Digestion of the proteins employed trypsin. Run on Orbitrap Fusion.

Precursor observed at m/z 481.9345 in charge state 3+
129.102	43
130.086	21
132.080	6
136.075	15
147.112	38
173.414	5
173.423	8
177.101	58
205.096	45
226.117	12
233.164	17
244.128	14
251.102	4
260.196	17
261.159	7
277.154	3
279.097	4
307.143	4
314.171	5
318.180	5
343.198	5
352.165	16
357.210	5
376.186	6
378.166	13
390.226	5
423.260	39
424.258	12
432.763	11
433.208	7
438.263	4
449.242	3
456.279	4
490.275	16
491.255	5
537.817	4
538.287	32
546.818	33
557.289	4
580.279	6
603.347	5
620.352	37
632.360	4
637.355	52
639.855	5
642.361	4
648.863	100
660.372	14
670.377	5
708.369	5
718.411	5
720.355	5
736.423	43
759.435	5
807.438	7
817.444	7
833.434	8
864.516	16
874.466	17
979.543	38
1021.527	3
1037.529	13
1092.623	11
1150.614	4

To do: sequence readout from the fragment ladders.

A precursor at m/z 481.9345 with charge 3+ means a neutral mass of 1442.782 Da.

y series, C-terminal end first, starting from the mass of water plus a proton (19.018):
y1 147.112: +128.094 = K
y2 260.196: +113.084 = L/I
y3 423.260: +163.064 = Y
y4 538.287: +115.027 = D
y5 637.355: +99.068 = V
y6 736.423: +99.068 = V
y7 864.516: +128.093 = K
y8 979.543: +115.027 = D
y9 1092.623: +113.080 = L/I
Step from the last y ion to MH+: 351.17 = a gap, left open

b-ion series, N-terminus onward, starting at 1.007 (a proton):
b2 205.096: +204.089 = a gap consistent with F + G
b3 352.165: +147.069 = F
b5 580.279: +228.114 = a gap consistent with D + L/I, or E + V
b6 708.369: +128.090 = K
b7 807.438: +99.069 = V
b9 1021.527: +214.089 = a gap consistent with D + V
Delta mass, final b ion to full peptide (MH+ minus water): 404.25 = a gap, left open

What the steps support is [204.089]FLDKVVDYLK; they leave the rest open. Leu and Ile weigh the same, so both are written L.

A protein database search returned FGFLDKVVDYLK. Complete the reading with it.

204.089 Da is FG, whose residues add up to 204.090.
The whole peptide comes to 1442.781 Da, against 1442.782 measured.

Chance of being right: 99%
Ion assignments: 129.102 y_1-18, 130.086 y_1-17, 136.075 Imm-Y, 147.112 y_1, 177.101 a_2, 205.096 b_2, 233.164 int FL-28, 244.128 int DK, 251.102 int DY-28, 260.196 y_2, 261.159 int FL, 277.154 int YL, 279.097 int DY, 314.171 int VVD, 318.180 int GFL, 343.198 int DKV, 352.165 b_3, 357.210 int LDK, 376.186 int FLD, 378.166 int VDY, 423.260 y_3, 432.763 y_7^2, 433.208 int GFLD, 456.279 int LDKV, 490.275 y_8^2, 537.817 y_9-18^2, 538.287 y_4, 546.818 y_9^2, 580.279 b_5, 620.352 y_10^2, 637.355 y_5, 639.855 y_11-18^2, 648.863 y_11^2, 708.369 b_6, 718.411 y_6-18, 736.423 y_6, 807.438 b_7, 864.516 y_7, 979.543 y_8, 1021.527 b_9, 1092.623 y_9